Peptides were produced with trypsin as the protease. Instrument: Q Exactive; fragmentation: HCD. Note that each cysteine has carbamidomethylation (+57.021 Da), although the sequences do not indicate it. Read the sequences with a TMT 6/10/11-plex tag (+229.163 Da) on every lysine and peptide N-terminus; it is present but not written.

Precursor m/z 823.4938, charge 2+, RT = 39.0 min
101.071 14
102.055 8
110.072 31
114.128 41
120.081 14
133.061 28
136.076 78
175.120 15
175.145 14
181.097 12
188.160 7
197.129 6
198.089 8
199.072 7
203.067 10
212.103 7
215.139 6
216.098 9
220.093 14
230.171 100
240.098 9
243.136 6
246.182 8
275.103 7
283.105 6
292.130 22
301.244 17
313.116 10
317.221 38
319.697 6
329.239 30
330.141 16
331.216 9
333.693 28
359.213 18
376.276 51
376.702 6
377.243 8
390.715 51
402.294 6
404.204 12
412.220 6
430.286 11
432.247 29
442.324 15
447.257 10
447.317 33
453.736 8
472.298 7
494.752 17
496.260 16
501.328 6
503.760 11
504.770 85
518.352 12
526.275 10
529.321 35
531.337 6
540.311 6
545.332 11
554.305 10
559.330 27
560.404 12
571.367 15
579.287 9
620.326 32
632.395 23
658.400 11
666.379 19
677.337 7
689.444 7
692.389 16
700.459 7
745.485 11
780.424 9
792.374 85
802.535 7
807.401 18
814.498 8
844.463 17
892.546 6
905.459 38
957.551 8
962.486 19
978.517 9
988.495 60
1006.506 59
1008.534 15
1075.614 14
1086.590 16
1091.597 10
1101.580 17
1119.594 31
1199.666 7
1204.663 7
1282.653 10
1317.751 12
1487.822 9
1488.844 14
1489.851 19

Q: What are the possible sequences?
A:
1) VLEGSELELAK 99%

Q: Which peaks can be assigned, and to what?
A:
  376.276 y1 +K
  447.317 y2 +A
  560.404 y3 +L
  689.444 y4 +E
  1075.614 y8
  1204.663 y9 +E
  1317.751 y10 +L
  329.239 b1 +V
  442.324 b2 +L
  571.367 b3 +E
  844.463 b6 +GSE
  957.551 b7 +L
  1086.590 b8 +E
  1199.666 b9 +L
  430.286 y2-NH3
  301.244 a1
  814.498 precursor-H2O(2+)
  102.055 E immonium
  230.171 whole tag

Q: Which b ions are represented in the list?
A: b1, b2, b3, b6, b7, b8 and b9.

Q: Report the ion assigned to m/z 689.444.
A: m/z 689.444 represents y4, namely the last 4 residues (ELAK), charge 1+.

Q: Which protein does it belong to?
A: Nuclear mitotic apparatus protein 1 (NUMA1, Q14980), residues 87 to 97.

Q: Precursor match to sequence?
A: Taking 823.4925 as the calculated m/z, the error equals +1.6 ppm.